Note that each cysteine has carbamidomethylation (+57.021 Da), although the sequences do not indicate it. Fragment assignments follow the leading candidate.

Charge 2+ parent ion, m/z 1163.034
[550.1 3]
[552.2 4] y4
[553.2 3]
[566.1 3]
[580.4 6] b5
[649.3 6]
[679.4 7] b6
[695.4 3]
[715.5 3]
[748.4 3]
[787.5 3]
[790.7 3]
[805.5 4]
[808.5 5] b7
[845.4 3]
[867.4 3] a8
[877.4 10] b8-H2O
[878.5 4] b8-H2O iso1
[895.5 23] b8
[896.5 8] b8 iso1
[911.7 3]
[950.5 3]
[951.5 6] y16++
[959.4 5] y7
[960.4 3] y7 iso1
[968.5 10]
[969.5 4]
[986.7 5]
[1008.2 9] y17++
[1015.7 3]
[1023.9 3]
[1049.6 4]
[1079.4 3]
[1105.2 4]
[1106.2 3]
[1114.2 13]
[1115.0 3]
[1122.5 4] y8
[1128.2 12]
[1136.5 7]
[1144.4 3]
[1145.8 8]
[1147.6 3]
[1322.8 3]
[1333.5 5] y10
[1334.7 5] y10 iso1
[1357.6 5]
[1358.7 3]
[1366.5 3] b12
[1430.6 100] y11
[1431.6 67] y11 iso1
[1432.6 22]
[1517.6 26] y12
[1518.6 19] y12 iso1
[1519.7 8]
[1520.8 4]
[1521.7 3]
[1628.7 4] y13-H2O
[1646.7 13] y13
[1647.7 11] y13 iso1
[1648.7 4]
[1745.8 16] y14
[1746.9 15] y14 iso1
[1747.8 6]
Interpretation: YFIGVVESPPNYDEYEEFK, 99%
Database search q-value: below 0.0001; Order not fixed by the main ion series: Y1-F2, G4-V5, P10-N11, D13-Y15, E16-K19

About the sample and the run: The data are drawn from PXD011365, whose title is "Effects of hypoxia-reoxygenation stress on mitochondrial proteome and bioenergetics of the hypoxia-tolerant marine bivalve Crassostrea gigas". Sample source (organism): Magallana gigas. Gill mitochondria isolated; total proteins separated by 1D PAGE and in-gel trypsin digested (LTQ Orbitrap Classic), or phosphoproteins enriched with Pro-Q Diamond, short 1D PAGE cleanup, in-gel digestion, StageTips; C18 nanoLC, data-dependent CID MS/MS on LTQ Orbitrap Velos. Sample conditions: material: gill mitochondria; extract: phosphoprotein-enriched mitochondrial proteins. Digested with trypsin. Low-resolution MS/MS; allow 0.5 m/z on fragment masses.